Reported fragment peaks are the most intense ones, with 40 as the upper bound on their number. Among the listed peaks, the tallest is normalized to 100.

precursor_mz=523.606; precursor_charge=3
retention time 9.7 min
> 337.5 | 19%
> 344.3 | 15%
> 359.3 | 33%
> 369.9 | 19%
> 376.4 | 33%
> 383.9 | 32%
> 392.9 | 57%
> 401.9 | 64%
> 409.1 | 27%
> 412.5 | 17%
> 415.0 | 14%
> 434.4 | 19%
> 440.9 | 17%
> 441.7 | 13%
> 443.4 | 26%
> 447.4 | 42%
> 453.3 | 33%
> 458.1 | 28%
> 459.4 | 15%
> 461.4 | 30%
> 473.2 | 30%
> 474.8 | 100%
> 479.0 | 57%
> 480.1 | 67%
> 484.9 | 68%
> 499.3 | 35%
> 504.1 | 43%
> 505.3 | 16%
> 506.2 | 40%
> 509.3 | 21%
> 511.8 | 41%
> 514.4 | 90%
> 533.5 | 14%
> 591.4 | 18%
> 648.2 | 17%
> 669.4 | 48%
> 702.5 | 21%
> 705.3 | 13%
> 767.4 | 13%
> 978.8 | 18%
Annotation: {"y6++": 401.9, "b4-H3PO4": 669.4, "y2": 504.1, "y1": 376.4, "b5-H3PO4++": 383.9, "b6++": 461.4, "y7-H3PO4++": 443.4, "y3": 591.4, "b7-H3PO4++": 440.9, "b6-H3PO4++": 412.5, "y4": 648.2, "y2 iso1": 505.3, "y5-H2O++": 344.3, "b8++": 533.5, "b4": 767.4, "y5": 705.3}
Candidates, best first:
- (ac)-ADK(tmt)T(ph)PGGSQK(tmt)	confident
Modified residues: acetylation on the N-terminus, a TMT 6/10/11-plex tag on K3, phosphorylation on T4 and a TMT 6/10/11-plex tag on K10 | Molecular formula: C58[13C]8H112N15[15N]2O24P | Intensity explained: 31% | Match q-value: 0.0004 | Order taken from the database: A1-T4

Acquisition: Sample source (organism): Homo sapiens. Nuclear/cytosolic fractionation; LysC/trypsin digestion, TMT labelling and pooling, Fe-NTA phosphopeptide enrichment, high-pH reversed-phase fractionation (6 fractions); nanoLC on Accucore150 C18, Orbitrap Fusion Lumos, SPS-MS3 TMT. Sample conditions: strain: HEK293T; material: cells; extract: phosphopeptide enrichment (Fe-NTA); fraction: 3. Digestion of the proteins employed trypsin. Spectra were recorded on Orbitrap Fusion Lumos using CID fragmentation. MS2 resolution: low (0.5 m/z tolerance).